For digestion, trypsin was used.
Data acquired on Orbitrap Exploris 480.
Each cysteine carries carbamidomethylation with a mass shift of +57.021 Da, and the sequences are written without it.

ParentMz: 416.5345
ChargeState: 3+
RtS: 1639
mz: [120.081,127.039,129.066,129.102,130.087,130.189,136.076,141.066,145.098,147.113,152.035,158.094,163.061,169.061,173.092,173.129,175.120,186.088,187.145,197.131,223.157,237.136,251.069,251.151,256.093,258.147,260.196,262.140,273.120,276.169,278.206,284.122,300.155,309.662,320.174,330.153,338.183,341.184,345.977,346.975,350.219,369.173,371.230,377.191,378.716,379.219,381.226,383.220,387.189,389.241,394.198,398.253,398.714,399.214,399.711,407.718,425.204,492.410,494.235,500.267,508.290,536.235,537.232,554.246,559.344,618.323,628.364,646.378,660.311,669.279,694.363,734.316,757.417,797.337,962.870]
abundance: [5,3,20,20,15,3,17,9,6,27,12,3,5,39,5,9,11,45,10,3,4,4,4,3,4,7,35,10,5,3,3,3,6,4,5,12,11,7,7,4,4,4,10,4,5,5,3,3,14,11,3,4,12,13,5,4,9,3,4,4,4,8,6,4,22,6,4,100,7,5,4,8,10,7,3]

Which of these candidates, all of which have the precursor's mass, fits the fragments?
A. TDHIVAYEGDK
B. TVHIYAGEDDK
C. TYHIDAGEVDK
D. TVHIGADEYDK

Option D. b and y ions that find a matching peak: 2 for A, 4 for B, 3 for C and 9 for D.

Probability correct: 99%
Annotated peaks: 147.113 y1, 129.102 y1-H2O, 136.076 imm(Y), 130.087 y1-NH3, 338.183 b3, 262.140 y2, 425.204 y3, 173.129 a2, 536.235 y4-H2O, 797.337 y7, 669.279 y5, 320.174 b3-H2O, 694.363 b7, 554.246 y4, 508.290 b5